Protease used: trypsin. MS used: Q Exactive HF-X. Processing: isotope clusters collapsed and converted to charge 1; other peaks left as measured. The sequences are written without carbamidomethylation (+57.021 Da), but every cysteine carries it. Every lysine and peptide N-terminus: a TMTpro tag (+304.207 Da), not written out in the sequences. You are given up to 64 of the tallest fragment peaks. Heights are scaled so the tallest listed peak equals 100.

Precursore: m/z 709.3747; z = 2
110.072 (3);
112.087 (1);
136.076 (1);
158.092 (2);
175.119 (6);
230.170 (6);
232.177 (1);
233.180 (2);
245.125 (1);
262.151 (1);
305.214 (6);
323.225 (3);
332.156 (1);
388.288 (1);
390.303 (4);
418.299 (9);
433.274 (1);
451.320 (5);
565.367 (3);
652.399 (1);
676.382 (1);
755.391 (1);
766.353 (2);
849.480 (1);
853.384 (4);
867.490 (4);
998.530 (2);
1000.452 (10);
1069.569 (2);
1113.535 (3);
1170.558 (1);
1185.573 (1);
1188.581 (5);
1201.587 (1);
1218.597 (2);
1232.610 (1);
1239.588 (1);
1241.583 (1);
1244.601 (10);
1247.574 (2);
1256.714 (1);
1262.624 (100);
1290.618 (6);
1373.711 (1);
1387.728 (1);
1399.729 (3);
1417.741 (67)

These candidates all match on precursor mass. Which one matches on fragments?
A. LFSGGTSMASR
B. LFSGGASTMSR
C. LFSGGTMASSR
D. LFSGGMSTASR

Answer: C
Count of matched b and y ions: 9 for A, 8 for B, 11 for C and 8 for D.

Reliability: confident, 99%
Annotated peaks: 175.119 = y1; 262.151 = y2; 766.353 = y8; 853.384 = y9; 1000.452 = y10; 418.299 = b1; 565.367 = b2; 652.399 = b3; 867.490 = b6; 998.530 = b7; 1069.569 = b8; 158.092 = y1-NH3; 245.125 = y2-NH3; 332.156 = y3-NH3; 849.480 = b6-H2O; 390.303 = a1; 1417.741 = parent; 112.087 = imm(R-NH3); 305.214 = whole tag